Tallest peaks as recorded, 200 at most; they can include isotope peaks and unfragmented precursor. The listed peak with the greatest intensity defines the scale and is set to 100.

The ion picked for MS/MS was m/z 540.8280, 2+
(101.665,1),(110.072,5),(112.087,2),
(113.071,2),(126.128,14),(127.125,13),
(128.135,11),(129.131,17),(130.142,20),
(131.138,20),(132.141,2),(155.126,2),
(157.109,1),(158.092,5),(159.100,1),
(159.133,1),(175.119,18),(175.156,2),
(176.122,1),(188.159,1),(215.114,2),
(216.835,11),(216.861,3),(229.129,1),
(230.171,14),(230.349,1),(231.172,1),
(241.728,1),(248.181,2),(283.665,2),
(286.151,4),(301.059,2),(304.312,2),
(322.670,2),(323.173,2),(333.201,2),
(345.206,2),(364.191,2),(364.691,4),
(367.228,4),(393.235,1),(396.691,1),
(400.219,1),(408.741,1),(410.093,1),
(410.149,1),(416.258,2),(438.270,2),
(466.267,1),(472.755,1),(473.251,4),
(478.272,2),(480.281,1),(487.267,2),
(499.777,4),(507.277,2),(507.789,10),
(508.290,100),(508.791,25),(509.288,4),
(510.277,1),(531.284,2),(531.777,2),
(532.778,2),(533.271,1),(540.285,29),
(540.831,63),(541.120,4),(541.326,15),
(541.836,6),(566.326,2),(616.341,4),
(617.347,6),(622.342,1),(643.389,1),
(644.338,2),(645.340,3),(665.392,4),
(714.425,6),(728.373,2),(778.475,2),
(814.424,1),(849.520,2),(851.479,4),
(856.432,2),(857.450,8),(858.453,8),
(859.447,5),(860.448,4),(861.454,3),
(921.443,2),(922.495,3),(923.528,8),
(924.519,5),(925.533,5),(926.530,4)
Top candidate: (+229.16)-HAQVIAGR
Chance of being right: 0.99
Modifications: a TMT 6/10/11-plex tag on the N-terminus
Elemental formula: C44[13C]4H82N15[15N]O12
Calculated monoisotopic mass: 1079.6403 Da
Explained intensity: 40%
Backbone bonds with an ion: 7 of 7
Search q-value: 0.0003
Organism: Rattus norvegicus
Precursor neutral mass: 1079.641 Da
Stretches of unproven order: none
Labelled peaks: 110.07 = imm. H; 112.09 = imm. R-NH3; 126.13 = reporter; 127.13 = reporter; 128.14 = reporter; 129.13 = reporter; 130.14 = reporter; 131.14 = reporter; 132.14 = reporter+i; 157.11 = y1-H2O; 158.09 = y1-NH3; 175.12 = y1; 176.12 = y1+i; 215.11 = y2-NH3; 230.17 = cleaved tag; 231.17 = cleaved tag+i; 286.15 = y3-NH3; 333.20 = b4²⁺; 367.23 = b1; 416.26 = y4; 438.27 = b2; 540.83 = prec²⁺; 566.33 = b3; 643.39 = y6; 665.39 = b4; 714.43 = y7; 778.48 = b5; 849.52 = b6

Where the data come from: organism=Rattus norvegicus. Conditions of this sample: material: adenohypophysis; multiplexed conditions: negative control and GnRH (gonadorelin) treated. Proteolysis: trypsin. Note that the data were acquired on Q Exactive HF with HCD fragmentation.